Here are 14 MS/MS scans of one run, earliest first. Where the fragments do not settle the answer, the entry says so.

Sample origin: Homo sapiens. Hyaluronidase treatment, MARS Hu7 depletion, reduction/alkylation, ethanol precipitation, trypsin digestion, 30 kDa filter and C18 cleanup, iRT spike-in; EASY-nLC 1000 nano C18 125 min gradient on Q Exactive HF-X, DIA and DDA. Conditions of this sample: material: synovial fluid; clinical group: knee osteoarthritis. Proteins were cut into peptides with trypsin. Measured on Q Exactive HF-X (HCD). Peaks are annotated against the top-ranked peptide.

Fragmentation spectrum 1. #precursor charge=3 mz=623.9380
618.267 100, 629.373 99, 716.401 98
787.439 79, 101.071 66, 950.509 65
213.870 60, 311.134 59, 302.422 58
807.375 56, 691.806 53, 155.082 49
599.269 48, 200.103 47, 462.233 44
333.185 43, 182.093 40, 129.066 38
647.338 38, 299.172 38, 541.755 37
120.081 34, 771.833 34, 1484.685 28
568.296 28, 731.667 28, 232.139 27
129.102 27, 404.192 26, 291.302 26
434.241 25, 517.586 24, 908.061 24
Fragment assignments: {"y2 +GR": 232.139, "y3 +T": 333.185, "y4 +E": 462.233, "y5 +K(cam)": 647.338, "y6 +C(cam)": 807.375, "y6++": 404.192, "y8++ +FQ": 541.755, "y9++ +D": 599.269, "y11++ +GQ": 691.806, "y12++ +C(cam)": 771.833, "b2 +QA": 200.103, "b2-H2O": 182.093, "b3-NH3": 311.134, "a1": 101.071, "precursor-NH3+++": 618.267, "immonium F": 120.081}
Call: QAQC(cam)GQDFQC(cam)K(cam)ETGR (fair)
Neutral mass: 1868.792 Da

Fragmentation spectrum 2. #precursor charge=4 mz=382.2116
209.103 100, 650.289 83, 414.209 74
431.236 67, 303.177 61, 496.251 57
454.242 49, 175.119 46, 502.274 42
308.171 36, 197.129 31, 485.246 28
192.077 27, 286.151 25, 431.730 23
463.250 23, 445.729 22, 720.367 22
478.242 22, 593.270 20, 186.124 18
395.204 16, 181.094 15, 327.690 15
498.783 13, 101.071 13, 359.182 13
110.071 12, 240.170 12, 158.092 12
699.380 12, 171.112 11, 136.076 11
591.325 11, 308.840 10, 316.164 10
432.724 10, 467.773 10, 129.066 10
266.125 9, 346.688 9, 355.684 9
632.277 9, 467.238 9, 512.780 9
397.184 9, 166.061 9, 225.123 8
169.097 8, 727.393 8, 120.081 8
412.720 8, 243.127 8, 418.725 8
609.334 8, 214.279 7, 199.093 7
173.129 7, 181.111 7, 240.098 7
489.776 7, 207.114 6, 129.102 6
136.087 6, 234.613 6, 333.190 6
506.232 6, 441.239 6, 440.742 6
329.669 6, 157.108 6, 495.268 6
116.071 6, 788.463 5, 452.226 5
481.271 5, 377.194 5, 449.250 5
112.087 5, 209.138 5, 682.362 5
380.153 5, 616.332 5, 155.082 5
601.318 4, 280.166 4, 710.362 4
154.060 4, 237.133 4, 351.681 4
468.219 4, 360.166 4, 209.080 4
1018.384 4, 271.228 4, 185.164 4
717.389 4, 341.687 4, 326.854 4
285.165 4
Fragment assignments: {"y1 +R": 175.119, "y2 +Q": 303.177, "y3 +Q": 431.236, "y4 +A": 502.274, "b2 +AH": 209.103, "b3 +V": 308.171, "b4 +S": 395.204, "b6 +FK(cam)": 727.393, "b7++ +P": 412.720, "b8++ +T": 463.250, "b9++ +V": 512.780, "y1-H2O": 157.108, "y1-NH3": 158.092, "y2-H2O": 285.165, "y2-NH3": 286.151, "y3-NH3": 414.209, "y4-NH3": 485.246, "y4-NH3++": 243.127, "y10-NH3++": 601.318, "b4-H2O": 377.194, "b6-NH3": 710.362, "b6-NH3++": 355.684, "b8-H2O++": 454.242, "a2": 181.111, "internal-VA": 171.112, "internal-HV-CO": 209.138, "internal-HV": 237.133, "internal-FK(cam)": 333.190, "immonium Q": 101.071, "immonium H": 110.071, "immonium R-NH3": 112.087, "immonium F": 120.081}
Call: AHVSFK(cam)PTVAQQR (fair)
Neutral mass: 1524.817 Da

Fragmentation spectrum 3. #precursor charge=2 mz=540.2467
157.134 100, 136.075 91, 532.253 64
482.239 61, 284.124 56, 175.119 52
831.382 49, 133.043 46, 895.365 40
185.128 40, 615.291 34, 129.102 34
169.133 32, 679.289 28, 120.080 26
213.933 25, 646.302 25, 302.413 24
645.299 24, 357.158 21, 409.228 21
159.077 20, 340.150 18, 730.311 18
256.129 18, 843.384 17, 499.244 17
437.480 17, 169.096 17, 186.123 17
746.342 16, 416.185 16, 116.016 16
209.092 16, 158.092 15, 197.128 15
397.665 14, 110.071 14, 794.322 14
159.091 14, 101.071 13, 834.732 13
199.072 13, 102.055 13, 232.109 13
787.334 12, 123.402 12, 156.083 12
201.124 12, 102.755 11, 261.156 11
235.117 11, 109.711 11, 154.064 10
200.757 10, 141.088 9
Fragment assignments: {"y1 +R": 175.119, "y4 +PQ(deam)M": 532.253, "y5 +M(ox)": 679.289, "y5++": 340.150, "y6 +D": 794.322, "y6++": 397.665, "y7 +T": 895.365, "b2 +AL": 185.128, "b6": 645.299, "y1-NH3": 158.092, "y5-CH4SO": 615.291, "a2": 157.134}
Call: ALTDM(ox)PQ(deam)MR (good)
Modifications: oxidation on M5 and deamidation on Q7; Calculated mass: 1078.4787 Da; Bonds covered: 6 of 8; Neutral mass: 1078.479 Da; Stretches of unproven order: A1-L2, Q7-M8

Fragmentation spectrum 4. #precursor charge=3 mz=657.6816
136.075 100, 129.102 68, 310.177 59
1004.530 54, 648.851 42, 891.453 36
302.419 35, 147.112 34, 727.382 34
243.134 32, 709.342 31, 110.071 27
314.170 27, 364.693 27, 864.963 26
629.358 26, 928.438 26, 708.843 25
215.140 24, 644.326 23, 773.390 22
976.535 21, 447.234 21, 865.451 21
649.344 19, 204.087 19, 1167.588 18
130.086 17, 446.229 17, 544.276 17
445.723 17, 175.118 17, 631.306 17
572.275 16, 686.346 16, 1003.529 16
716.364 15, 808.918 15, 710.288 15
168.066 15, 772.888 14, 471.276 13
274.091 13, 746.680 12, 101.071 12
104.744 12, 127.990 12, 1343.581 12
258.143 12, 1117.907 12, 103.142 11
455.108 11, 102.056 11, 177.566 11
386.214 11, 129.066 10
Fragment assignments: {"y1 +K": 147.112, "y12++": 644.326, "y13++ +E": 708.843, "y14++ +K": 772.888, "y16++ +AL": 864.963, "b2 +LE": 243.134, "b3 +A": 314.170, "b14++": 727.382, "b15++ +Y": 808.918, "y1-H2O": 129.102, "y1-NH3": 130.086, "a2": 215.140, "immonium E": 102.056, "immonium H": 110.071, "immonium Y": 136.075, "y13++ 13C": 709.342, "y14++ 13C": 773.390}
Call: LEALKEN(deam)GGARLAEYHAK (tentative)
Neutral mass: 1970.023 Da

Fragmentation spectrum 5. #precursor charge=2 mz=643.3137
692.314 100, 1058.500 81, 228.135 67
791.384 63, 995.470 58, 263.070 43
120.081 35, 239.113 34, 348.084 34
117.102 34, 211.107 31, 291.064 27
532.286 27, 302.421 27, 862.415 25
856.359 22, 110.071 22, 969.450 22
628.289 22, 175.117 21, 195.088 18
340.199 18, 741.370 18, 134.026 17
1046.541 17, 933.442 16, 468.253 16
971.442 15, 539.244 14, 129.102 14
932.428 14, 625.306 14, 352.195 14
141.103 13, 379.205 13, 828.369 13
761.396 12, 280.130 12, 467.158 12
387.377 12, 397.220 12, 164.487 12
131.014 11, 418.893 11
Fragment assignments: {"y3 +HLA": 340.199, "y4 +G": 397.220, "y5 +A": 468.253, "y6 +C(cam)": 628.289, "y7 +L": 741.370, "y10 +STE": 1058.500, "b2 +VQ": 228.135, "b2-NH3": 211.107, "immonium H": 110.071}
Call: VQSTELC(cam)AGHLA (firm)
Modifications: carbamidomethylation on C7; Calculated mass: 1284.6132 Da; Bonds covered: 6 of 11; Neutral mass: 1284.613 Da; Stretches of unproven order: V1-Q2, S3-E5, H10-A12

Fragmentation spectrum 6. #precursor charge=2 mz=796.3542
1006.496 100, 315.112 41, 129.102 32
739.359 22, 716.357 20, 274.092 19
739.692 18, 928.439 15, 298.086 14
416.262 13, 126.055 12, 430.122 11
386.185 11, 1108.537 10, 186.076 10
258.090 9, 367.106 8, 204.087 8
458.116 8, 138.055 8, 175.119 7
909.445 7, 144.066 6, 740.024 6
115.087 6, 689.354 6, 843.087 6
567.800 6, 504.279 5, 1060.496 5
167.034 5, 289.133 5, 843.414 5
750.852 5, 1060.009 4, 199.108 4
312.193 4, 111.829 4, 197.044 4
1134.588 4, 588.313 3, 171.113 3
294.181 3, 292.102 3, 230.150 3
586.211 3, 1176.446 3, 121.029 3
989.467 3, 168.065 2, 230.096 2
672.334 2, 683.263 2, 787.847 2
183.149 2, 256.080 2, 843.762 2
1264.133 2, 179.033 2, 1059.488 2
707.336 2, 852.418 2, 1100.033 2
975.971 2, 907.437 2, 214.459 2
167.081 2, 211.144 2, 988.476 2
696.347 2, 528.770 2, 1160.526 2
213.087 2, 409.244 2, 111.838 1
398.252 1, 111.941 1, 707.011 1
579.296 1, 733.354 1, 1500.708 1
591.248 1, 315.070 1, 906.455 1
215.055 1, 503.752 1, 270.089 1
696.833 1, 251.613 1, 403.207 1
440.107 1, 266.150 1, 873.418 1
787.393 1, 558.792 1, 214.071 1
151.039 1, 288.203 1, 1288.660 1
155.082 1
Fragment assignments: nothing assigned
Call: unknown
Neutral mass: 1590.694 Da

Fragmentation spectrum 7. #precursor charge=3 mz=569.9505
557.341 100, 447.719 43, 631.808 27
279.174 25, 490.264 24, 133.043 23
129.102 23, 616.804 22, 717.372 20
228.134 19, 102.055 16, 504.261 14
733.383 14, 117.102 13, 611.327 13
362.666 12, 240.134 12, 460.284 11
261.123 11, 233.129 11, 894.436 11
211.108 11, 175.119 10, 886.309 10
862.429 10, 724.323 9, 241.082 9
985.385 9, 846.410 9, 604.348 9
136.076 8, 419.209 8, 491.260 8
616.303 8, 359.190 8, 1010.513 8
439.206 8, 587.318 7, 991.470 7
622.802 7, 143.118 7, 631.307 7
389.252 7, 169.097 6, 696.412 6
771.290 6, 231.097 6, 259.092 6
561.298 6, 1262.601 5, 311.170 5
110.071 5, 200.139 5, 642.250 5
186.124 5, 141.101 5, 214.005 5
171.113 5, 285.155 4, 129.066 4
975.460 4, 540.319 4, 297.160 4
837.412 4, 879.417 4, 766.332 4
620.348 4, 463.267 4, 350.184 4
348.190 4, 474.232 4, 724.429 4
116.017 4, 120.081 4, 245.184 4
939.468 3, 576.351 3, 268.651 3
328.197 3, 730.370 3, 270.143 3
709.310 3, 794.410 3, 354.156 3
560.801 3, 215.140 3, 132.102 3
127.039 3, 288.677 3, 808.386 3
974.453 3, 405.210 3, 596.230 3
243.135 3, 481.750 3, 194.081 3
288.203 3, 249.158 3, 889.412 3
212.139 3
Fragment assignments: {"y1 +R": 175.119, "y2 +L": 288.203, "y3 +T": 389.252, "y4 +A": 460.284, "y5 +P": 557.341, "y5++": 279.174, "y6 +C(cam)": 717.372, "y6++": 359.190, "y7 +E": 846.410, "y8 +E": 975.460, "b3 +AK(cam)A": 328.197, "b4 +Y": 491.260, "b5 +L": 604.348, "b6 +E": 733.383, "b7 +E": 862.429, "b8 +E": 991.470, "y3-H2O++": 186.124, "y5-NH3": 540.319, "y6-H2O++": 350.184, "b2-NH3": 240.134, "b2-H2O++": 120.081, "b3-NH3": 311.170, "b4-NH3": 474.232, "b5-NH3": 587.318, "b8-NH3": 974.453, "a4": 463.267, "a5": 576.351, "internal-PAT": 270.143, "internal-AYL": 348.190, "immonium E": 102.055, "immonium C(cam)": 133.043, "immonium Y": 136.076}
Call: AK(cam)AYLEEEC(cam)PATLR (tentative) or (cam)-AKAYLEEEC(cam)PATLR (speculative)
Neutral mass: 1706.830 Da

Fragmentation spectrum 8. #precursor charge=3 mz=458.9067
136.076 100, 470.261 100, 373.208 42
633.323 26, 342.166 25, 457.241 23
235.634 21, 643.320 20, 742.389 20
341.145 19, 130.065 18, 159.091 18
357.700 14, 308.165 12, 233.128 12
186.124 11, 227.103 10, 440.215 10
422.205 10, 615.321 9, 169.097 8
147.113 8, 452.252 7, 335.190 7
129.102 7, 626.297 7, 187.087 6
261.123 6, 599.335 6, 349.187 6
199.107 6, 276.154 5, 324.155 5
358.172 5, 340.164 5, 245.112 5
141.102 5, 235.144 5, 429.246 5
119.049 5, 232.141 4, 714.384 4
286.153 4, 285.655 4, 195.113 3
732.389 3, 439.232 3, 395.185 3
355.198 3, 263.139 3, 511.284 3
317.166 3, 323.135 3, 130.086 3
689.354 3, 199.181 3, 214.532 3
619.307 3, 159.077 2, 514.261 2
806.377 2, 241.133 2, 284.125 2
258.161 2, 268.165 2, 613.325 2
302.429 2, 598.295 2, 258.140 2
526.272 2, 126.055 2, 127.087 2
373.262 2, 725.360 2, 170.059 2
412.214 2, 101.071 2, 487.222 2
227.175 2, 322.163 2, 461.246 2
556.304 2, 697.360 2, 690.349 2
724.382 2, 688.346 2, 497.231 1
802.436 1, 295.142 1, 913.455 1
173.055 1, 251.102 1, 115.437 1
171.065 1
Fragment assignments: {"y1 +K": 147.113, "y2 +E": 276.154, "y3 +P": 373.208, "y4 +P": 470.261, "y4++": 235.634, "y5 +Y": 633.323, "y5++": 317.166, "y6 +V": 732.389, "b2 +GD": 173.055, "b3 +K(cam)": 358.172, "b4 +V": 457.241, "b5 +W": 643.320, "b5++": 322.163, "b6 +V": 742.389, "y1-H2O": 129.102, "y1-NH3": 130.086, "y3-H2O": 355.198, "y4-H2O": 452.252, "y6-H2O": 714.384, "b3-H2O": 340.164, "b3-NH3": 341.145, "b4-H2O": 439.232, "b4-NH3": 440.215, "b5-NH3": 626.297, "b6-H2O": 724.382, "b6-NH3": 725.360, "a4": 429.246, "a5": 615.321, "internal-PP": 195.113, "internal-PE-CO": 199.107, "internal-PE": 227.103, "internal-YP-CO": 233.128, "internal-VY-CO": 235.144, "internal-VW-CO": 258.161, "internal-YP": 261.123, "internal-VY": 263.139, "internal-VW": 286.153, "internal-PPE": 324.155, "internal-YPPE": 487.222, "immonium Y": 136.076, "immonium W": 159.091}
Call: GDK(cam)VWVYPPEK (fair)
Neutral mass: 1373.698 Da

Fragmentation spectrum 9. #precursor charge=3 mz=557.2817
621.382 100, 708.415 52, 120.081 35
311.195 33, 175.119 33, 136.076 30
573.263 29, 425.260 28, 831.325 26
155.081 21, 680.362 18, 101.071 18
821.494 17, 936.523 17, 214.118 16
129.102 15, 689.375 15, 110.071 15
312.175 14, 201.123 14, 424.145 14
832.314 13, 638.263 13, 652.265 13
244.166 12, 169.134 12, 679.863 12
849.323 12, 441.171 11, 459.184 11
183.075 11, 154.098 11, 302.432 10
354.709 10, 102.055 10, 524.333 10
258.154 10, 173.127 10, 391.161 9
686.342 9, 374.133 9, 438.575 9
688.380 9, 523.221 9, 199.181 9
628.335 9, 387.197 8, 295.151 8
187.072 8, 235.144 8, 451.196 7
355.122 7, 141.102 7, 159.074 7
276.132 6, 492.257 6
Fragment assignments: {"y1 +R": 175.119, "y2 +H": 312.175, "y3 +I": 425.260, "y4 +V": 524.333, "y5 +P": 621.382, "y5++": 311.195, "y6 +S": 708.415, "y6++": 354.709, "y7 +L": 821.494, "y8 +D": 936.523, "b5": 459.184, "b8 +FQD": 849.323, "y2-NH3": 295.151, "b2-NH3": 183.075, "b4-NH3": 355.122, "b5-H2O": 441.171, "b8-H2O": 831.325, "b8-NH3": 832.314, "a1": 101.071, "internal-AD-CO": 159.074, "internal-LS-CO": 173.127, "internal-AD": 187.072, "internal-LS": 201.123, "internal-FQ": 276.132, "internal-FQD": 391.161, "immonium H": 110.071, "immonium F": 120.081}
Call: QADGSFQDLSPVIHR (firm)
Modifications: none; Calculated mass: 1668.8220 Da; Bonds covered: 9 of 14; Neutral mass: 1668.823 Da; Stretches of unproven order: Q1-S5, F6-Q7

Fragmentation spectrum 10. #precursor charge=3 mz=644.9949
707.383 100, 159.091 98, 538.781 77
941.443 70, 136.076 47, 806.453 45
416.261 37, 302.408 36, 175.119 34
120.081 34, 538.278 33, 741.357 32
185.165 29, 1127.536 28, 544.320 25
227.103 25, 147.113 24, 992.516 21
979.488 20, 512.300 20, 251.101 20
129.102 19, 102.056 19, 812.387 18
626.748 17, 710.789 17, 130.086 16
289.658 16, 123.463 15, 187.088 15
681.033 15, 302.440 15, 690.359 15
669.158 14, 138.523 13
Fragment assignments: {"y1 +R": 175.119, "y4 +GAI": 416.261, "y5 +Q": 544.320, "y6 +Y": 707.383, "y7 +V": 806.453, "b4": 512.300, "b6 +NN(deam)": 741.357, "b8 +AE": 941.443, "b9 +W": 1127.536, "y6-NH3": 690.359, "immonium E": 102.056, "immonium Y": 136.076, "immonium W": 159.091}
Call: RNLQNN(deam)AEWVYQGAIR (tentative) or RNLQN(deam)NAEWVYQGAIR (speculative) or RN(deam)LQNNAEWVYQGAIR (speculative)
Neutral mass: 1931.963 Da

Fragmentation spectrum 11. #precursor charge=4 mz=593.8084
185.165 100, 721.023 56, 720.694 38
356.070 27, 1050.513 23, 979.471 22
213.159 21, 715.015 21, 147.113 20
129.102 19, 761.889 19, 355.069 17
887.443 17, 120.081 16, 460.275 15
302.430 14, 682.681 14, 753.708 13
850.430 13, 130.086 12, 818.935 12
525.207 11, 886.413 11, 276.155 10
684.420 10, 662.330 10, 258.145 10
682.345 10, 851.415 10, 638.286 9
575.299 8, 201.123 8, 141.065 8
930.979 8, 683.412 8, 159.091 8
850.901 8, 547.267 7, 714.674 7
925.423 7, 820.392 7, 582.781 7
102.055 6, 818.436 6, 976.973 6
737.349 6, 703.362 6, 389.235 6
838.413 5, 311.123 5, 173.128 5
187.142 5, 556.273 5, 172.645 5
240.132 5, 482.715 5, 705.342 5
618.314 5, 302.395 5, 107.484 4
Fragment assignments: {"y1 +K": 147.113, "y2 +E": 276.155, "y3 +L": 389.235, "y4 +A": 460.275, "y5 +D": 575.299, "y6 +Q": 703.362, "y7 +F": 850.430, "y8 +E": 979.471, "y9 +A": 1050.513, "y11++ +SK(cm)": 662.330, "y14++ +ISL": 818.935, "y15++ +H": 887.443, "y16++ +S": 930.979, "y18+++ +GQ": 682.681, "y19+++ +N": 720.694, "y20+++ +V": 753.708, "b2 +LV": 213.159, "b14++": 761.889, "y1-H2O": 129.102, "y1-NH3": 130.086, "y2-H2O": 258.145, "a2": 185.165, "internal-IS-CO": 173.128, "internal-IS": 201.123, "immonium E": 102.055, "immonium F": 120.081, "y19+++ 13C": 721.023}
Call: LVNGQSHISLSK(cm)AEFQDALEK (fair)
Neutral mass: 2371.204 Da

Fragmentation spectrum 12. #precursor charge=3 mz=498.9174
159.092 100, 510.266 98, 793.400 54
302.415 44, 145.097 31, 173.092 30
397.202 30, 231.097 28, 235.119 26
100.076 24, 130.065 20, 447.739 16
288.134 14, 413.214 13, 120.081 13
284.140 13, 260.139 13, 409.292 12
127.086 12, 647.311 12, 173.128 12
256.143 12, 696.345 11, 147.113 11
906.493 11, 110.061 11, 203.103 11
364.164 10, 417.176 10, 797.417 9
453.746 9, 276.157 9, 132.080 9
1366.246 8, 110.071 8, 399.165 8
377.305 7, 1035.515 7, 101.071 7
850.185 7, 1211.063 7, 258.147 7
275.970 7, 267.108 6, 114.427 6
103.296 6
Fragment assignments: {"y1 +K": 147.113, "y2 +E": 276.157, "y3 +H": 413.214, "y4 +P": 510.266, "y5 +W": 696.345, "y6 +P": 793.400, "y6++": 397.202, "y7 +L": 906.493, "y7++": 453.746, "y8 +E": 1035.515, "b2 +AT": 173.092, "y2-H2O": 258.147, "a2": 145.097, "internal-TE-CO": 203.103, "internal-TE": 231.097, "internal-PH": 235.119, "internal-PW-CO": 256.143, "internal-TW-CO": 260.139, "internal-HE": 267.108, "internal-PW": 284.140, "internal-TW": 288.134, "internal-PHE": 364.164, "internal-WTE-H2O": 399.165, "internal-WTE": 417.176, "immonium H": 110.071, "immonium W": 159.092}
Call: ATWTELPWPHEK (firm)
Modifications: none; Calculated mass: 1493.7303 Da; Bonds covered: 9 of 11; Neutral mass: 1493.730 Da; Stretches of unproven order: A1-T2, W3-T4

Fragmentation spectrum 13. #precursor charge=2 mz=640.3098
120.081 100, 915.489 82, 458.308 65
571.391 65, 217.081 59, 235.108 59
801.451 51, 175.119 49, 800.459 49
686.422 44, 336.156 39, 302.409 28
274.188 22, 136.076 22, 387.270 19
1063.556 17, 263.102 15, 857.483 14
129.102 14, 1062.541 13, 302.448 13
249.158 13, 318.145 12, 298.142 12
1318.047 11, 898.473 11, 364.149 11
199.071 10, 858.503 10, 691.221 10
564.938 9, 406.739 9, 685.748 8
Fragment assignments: {"y1 +R": 175.119, "y2 +V": 274.188, "y3 +L": 387.270, "y4 +A": 458.308, "y5 +I": 571.391, "y6 +D": 686.422, "y7 +N": 800.459, "y8 +D": 915.489, "b2 +TN(deam)": 217.081, "b3 +F": 364.149, "b2-H2O": 199.071, "b6-NH3": 691.221, "a3": 336.156, "internal-N(deam)F-CO": 235.108, "internal-N(deam)F": 263.102, "immonium F": 120.081}
Call: TN(deam)FDNDIALVR isolated at M+1 (tentative) or TN(deam)FDN(deam)DIALVR (speculative)
Neutral mass: 1278.605 Da (M+1 peak)

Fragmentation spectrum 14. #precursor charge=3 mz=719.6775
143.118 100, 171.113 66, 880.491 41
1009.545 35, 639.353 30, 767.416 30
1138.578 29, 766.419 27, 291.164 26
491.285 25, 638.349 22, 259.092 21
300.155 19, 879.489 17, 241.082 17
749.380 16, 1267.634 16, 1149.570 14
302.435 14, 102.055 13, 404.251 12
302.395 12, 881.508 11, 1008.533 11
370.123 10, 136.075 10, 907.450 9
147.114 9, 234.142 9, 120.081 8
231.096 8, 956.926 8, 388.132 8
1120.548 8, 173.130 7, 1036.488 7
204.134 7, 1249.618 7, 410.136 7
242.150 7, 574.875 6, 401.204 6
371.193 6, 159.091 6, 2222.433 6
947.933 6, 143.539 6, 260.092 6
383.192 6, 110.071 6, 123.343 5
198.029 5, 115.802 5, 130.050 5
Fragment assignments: {"y1 +K": 147.114, "y2 +G": 204.134, "y8": 907.450, "y9 +E": 1036.488, "y10 +L": 1149.570, "b2 +VA": 171.113, "b3 +E": 300.155, "a2": 143.118, "internal-YMD": 410.136, "immonium E": 102.055, "immonium Y": 136.075, "immonium W": 159.091}
Call: VAEYMDWILEK(cam)TQSSDGK (speculative)
Neutral mass: 2156.011 Da